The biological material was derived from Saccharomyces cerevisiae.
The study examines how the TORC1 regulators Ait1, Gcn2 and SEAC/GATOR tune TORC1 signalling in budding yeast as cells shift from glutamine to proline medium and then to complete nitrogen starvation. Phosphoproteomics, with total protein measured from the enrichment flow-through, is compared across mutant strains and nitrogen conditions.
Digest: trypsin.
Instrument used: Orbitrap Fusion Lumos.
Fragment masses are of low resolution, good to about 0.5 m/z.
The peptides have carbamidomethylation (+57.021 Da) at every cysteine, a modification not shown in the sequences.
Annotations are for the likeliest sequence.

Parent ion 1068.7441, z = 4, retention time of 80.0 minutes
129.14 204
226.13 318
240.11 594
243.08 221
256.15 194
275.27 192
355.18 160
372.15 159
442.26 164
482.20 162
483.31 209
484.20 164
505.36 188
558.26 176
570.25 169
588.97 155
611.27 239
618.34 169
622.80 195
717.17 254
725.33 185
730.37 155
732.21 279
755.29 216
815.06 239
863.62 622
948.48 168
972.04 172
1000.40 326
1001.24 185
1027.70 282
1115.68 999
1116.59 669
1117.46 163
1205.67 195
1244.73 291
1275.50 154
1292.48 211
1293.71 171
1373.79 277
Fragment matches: 275.27 = y2+, 505.36 = y4+, 618.34 = y5+, 1115.68 = y10+, 1244.73 = y11+, 622.80 = y11++, 1373.79 = y12+, 863.62 = y16++, 1000.40 = y19++, 1205.67 = b11+, 1292.48 = b12+, 129.14 = y1-H2O+, 558.26 = b5-H2O+, 1275.50 = b12-NH3+, 815.06 = y15++ or b15-H2O++, 1116.59 = y10+ isotope
Proposed peptide: DDEESKGESEVSPQEQNQEQGSEPAAIEEPASQNITEKK
Probability: 90%
Calculated monoisotopic mass: 4270.9109 Da
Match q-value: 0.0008